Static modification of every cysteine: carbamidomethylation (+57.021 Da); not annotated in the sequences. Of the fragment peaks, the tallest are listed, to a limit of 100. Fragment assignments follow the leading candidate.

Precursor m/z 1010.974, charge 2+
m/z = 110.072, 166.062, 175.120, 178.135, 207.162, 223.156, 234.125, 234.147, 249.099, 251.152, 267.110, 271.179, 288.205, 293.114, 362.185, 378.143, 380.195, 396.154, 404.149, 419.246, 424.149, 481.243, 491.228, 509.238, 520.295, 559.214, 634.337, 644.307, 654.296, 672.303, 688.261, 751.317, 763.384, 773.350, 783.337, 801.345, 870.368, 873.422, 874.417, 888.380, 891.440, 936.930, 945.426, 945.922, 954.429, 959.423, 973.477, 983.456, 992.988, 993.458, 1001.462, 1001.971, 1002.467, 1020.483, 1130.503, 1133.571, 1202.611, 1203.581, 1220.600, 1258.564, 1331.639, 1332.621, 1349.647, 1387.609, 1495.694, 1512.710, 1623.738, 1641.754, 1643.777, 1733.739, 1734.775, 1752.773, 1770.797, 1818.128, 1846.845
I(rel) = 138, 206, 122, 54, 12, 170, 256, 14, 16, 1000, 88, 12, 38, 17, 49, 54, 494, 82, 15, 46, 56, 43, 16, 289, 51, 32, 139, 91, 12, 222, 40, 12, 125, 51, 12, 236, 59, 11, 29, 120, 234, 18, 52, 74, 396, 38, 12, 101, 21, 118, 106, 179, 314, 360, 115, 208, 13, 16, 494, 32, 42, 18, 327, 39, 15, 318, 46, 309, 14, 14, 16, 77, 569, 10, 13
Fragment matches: 175.120 (y1 +R) | 288.205 (y2 +L) | 419.246 (y3 +M) | 520.295 (y4 +T) | 634.337 (y5 +N) | 763.384 (y6 +E) | 891.440 (y7 +Q) | 1020.483 (y8 +E) | 1133.571 (y9 +L) | 1220.600 (y10 +S) | 1349.647 (y11 +E) | 1512.710 (y12 +Y) | 1641.754 (y13 +E) | 1770.797 (y14 +E) | 954.429 (y15++ +H) | 251.152 (b2 +LH) | 380.195 (b3 +E) | 509.238 (b4 +E) | 672.303 (b5 +Y) | 801.345 (b6 +E) | 888.380 (b7 +S) | 1001.462 (b8 +L) | 1130.503 (b9 +E) | 1258.564 (b10 +Q) | 1387.609 (b11 +E) | 1733.739 (b14 +NTM) | 271.179 (y2-NH3) | 873.422 (y7-H2O) | 874.417 (y7-NH3) | 1203.581 (y10-NH3) | 1331.639 (y11-H2O) | 1332.621 (y11-NH3) | 1495.694 (y12-NH3) | 1623.738 (y13-H2O) | 1752.773 (y14-H2O) | 945.426 (y15-H2O++) | 945.922 (y15-NH3++) | 362.185 (b3-H2O) | 491.228 (b4-H2O) | 654.296 (b5-H2O) | 783.337 (b6-H2O) | 870.368 (b7-H2O) | 983.456 (b8-H2O) | 223.156 (a2) | 481.243 (a4) | 644.307 (a5) | 773.350 (a6) | 1001.971 (prec-H2O++) | 1002.467 (prec-NH3++) | 249.099 (internal HE-H2O) | 267.110 (internal HE) | 293.114 (internal EY) | 378.143 (internal HEE-H2O) | 396.154 (internal HEE) | 559.214 (internal HEEY) | 110.072 (Imm-H)
Matches:
1) LHEEYESLEQENTMLR (0.99)
Mods: none; Theoretical neutral mass: 2019.9208 Da; Explained intensity: 90%; From protein: Basic leucine zipper transcriptional factor ATF-like 3 (BATF3, Q9NR55); Protein positions: 63-78; Precursor neutral mass: 2019.933 Da; Order not fixed by the main ion series: none

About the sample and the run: The biological source of the sample is Homo sapiens. The digestion used trypsin. Dissociation method: HCD.